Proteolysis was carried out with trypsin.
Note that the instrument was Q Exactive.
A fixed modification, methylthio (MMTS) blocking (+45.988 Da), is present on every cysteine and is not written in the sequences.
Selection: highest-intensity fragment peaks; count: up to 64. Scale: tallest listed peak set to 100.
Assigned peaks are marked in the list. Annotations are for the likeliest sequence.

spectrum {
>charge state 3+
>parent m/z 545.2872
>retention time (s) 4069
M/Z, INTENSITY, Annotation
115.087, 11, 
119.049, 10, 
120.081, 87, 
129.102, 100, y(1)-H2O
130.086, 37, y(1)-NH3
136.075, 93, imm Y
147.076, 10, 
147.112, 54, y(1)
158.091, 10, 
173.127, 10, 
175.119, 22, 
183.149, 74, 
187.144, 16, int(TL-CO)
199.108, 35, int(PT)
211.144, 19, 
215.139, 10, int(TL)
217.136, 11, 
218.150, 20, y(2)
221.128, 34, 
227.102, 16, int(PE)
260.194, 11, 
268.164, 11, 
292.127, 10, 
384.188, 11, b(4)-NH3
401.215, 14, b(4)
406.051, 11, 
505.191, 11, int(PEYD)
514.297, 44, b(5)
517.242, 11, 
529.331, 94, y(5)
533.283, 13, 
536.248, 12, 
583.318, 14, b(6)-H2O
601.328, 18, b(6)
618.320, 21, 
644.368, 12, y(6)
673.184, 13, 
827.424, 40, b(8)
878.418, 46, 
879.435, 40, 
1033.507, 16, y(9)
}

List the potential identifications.
KGTNISPEYDPTLAK
Assignment confidence: 0.99
Other candidates: -